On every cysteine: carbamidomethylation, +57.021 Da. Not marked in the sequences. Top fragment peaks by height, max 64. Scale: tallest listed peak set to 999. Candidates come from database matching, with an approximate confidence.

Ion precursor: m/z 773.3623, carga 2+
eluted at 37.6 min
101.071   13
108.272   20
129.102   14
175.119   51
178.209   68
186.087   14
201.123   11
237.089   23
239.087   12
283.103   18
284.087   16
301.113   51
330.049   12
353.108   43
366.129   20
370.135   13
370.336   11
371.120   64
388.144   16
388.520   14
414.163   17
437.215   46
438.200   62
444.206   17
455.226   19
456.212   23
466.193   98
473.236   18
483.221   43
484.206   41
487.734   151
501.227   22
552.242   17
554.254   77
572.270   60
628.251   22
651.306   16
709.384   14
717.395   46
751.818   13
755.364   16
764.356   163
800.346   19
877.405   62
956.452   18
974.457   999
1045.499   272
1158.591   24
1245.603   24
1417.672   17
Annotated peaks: 175.119 y1 +R; 437.215 y3 +FD; 552.242 y4 +D; 651.306 y5 +V; 877.405 y7 +PE; 974.457 y8 +P; 487.734 y8++; 1045.499 y9 +A; 1158.591 y10 +L; 1245.603 y11 +S; 1417.672 y13 +GD; 186.087 b2 +QG; 301.113 b3 +D; 388.144 b4 +S; 501.227 b5 +L; 572.270 b6 +A; 956.452 y8-H2O; 283.103 b3-H2O; 284.087 b3-NH3; 370.135 b4-H2O; 371.120 b4-NH3; 483.221 b5-H2O; 484.206 b5-NH3; 554.254 b6-H2O; 101.071 a1; 473.236 a5; 764.356 parent-H2O++; 201.123 internal SL
Best candidate: QGDSLAPPEVDFDR
Confidence: very strong
Modifications: none
Calculated monoisotopic mass: 1544.7107 Da
Matched intensity: 79%
Cleavages seen: 11 of 13
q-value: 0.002
Order not fixed by the main ion series: P8-E9, F12-D13

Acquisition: Experimental condition: run type: standard; material: synthetic tryptic peptide pool. Tandem mass spectra were obtained on Orbitrap Fusion ETD by means of HCD fragmentation. No biological sample was used; the peptides were synthesised.